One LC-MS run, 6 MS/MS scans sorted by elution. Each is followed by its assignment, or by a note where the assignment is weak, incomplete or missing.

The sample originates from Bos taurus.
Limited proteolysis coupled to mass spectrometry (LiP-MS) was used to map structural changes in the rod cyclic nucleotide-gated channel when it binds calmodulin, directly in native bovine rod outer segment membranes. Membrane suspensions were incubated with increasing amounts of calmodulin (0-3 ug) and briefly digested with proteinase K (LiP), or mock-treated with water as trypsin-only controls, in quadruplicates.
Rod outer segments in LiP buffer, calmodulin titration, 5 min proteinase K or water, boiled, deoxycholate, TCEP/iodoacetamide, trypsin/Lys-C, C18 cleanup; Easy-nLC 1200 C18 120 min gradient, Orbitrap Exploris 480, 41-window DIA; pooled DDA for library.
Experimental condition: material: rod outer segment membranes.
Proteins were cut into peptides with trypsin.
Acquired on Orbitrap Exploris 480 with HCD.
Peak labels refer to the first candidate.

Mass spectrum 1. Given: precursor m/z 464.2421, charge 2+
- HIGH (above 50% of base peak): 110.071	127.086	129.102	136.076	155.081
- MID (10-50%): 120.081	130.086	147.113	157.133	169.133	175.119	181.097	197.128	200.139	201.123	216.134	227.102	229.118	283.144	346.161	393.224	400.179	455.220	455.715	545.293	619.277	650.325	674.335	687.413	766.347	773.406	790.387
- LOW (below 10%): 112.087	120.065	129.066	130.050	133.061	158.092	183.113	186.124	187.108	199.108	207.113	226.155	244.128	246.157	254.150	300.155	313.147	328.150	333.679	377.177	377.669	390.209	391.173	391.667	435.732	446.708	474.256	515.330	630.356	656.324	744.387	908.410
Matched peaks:
  120.065 y1
  127.086 a2
  155.081 b2
  226.155 a3
  229.118 y4-NH3++
  254.150 b3
  300.155 internal VEA
  328.150 y3-H2O
  346.161 y3
  435.732 y8++
  474.256 y4
  545.293 y5
  656.324 y6-H2O
  674.335 y6
  773.406 y7
Peptide matches:
1. GPVEAKPET: firm, 99%
Explained intensity: 28%
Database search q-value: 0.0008
Protein: Neural cell adhesion molecule 1 (NCAM1, P31836)

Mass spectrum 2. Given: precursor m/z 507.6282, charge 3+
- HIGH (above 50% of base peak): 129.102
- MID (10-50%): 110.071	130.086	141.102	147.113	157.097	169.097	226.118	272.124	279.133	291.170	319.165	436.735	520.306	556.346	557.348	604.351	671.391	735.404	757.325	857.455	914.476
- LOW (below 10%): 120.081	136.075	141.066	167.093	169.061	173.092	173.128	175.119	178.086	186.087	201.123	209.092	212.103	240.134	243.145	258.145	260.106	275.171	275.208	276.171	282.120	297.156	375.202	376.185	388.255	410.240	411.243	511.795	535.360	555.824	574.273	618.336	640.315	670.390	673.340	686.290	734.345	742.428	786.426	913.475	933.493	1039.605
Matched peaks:
  110.071 immonium H
  120.081 immonium F
  129.102 y1-H2O
  130.086 y1-NH3
  147.113 y1
  169.061 b2-NH3
  186.087 b2
  275.208 y2
  297.156 b3-NH3
  511.795 y8-NH3++
  520.306 y8++
  535.360 y4
  555.824 y9++
  574.273 internal PAPNH[+57.0215]
  604.351 y10++
  618.336 internal PNH[+57.0215]VI
  673.340 internal PAPNH[+57.0215]V
  1039.605 y8
Peptide matches:
1. ANKPAPNH[+57.0215]VIFKK: fair, 70%

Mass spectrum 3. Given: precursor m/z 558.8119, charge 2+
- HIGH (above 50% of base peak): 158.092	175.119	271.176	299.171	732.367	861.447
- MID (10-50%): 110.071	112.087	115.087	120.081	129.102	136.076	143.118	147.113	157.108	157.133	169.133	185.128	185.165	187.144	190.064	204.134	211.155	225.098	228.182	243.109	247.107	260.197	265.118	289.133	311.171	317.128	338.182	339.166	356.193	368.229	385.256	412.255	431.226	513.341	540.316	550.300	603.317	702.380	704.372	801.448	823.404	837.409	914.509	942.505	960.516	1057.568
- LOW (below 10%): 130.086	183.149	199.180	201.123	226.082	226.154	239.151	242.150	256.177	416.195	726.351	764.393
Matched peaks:
  112.087 immonium R-NH3
  136.076 immonium Y
  157.108 y1-H2O
  158.092 y1-NH3
  175.119 y1
  228.182 a2
  239.151 b2-NH3
  256.177 b2
  271.176 y2-NH3
  368.229 y3-NH3
  385.256 y3
  431.226 y7++
  550.300 precursor-NH3++
  704.372 a6
  732.367 b6
  764.393 y6
  861.447 y7
  914.509 a8
  942.505 b8
  960.516 y8
Peptide matches:
1. RVPSYEPLR: firm, 99%
Explained intensity: 47%
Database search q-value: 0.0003
Protein: 5'-nucleotidase (NT5E, Q05927)

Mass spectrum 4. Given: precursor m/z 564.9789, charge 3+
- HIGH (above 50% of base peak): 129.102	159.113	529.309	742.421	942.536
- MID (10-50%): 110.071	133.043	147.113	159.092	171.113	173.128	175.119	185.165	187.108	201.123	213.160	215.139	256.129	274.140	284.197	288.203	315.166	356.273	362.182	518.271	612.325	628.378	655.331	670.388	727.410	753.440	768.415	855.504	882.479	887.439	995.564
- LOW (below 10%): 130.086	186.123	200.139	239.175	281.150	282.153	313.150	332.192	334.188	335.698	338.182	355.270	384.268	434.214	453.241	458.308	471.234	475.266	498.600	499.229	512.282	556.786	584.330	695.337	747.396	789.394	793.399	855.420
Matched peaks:
  110.071 immonium H
  159.092 immonium W
  175.119 y1
  200.139 b2
  288.203 y2
  458.308 y4
  498.600 y13+++
  512.282 b5
  747.396 y13++
  753.440 y7
  882.479 y8
  995.564 y9
Peptide matches:
1. AKPTNWIEGTHAVLR: good, 90%
Explained intensity: 15%
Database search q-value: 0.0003

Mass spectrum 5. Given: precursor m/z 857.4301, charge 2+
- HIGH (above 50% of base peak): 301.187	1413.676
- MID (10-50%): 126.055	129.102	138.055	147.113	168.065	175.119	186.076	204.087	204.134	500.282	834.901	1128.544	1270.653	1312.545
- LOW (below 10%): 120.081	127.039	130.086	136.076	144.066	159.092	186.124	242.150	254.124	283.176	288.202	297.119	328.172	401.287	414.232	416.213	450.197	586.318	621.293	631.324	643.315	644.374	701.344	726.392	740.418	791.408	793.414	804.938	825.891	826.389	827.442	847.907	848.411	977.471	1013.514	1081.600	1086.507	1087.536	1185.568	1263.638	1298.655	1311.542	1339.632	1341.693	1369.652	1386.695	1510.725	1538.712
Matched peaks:
  129.102 y1-H2O
  130.086 y1-NH3
  147.113 y1
  159.092 immonium W
  186.124 y2-H2O
  204.134 y2
  283.176 y3-H2O
  301.187 y3
  328.172 b2
  416.213 y4
  586.318 y6
  701.344 y7
  726.392 b6
  827.442 b7
  1013.514 b8
  1128.544 b9
  1185.568 b10
  1270.653 a11
  1298.655 b11
  1369.652 y13-NH3
  1386.695 y13
  1413.676 b12
  1510.725 b13
Peptide matches:
1. [+57.0215]-NRPTSITWDGLDPGK: fair, 70%

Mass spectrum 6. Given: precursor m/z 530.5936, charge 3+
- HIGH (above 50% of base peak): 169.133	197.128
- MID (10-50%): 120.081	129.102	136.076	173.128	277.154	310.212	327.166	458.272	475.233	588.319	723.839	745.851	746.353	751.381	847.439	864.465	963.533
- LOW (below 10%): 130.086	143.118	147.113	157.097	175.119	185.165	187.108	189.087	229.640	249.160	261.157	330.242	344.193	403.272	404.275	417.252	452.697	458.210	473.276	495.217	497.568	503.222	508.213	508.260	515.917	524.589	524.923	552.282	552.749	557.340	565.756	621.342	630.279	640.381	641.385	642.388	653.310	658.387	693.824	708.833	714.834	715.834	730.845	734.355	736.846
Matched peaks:
  120.081 immonium F
  129.102 a2
  157.097 b2
  175.119 y1
  229.640 y4++
  344.193 y3-NH3
  458.272 y4
  497.568 y13+++
  524.589 precursor-H2O+++
  524.923 precursor-H2O+++ isotope
  557.340 y5
  640.381 y6-H2O
  653.310 y11++
  658.387 y6
  708.833 y12-NH3++
  736.846 y13-H2O++
  745.851 y13++
  746.353 y13++ isotope
Peptide matches:
1. VGQSDFFLTVPVSR plus a calcium ion in place of two protons (+37.947 Da), site not determined: good, 90%
Protein: Retinol-binding protein 3 (RBP3, P12661)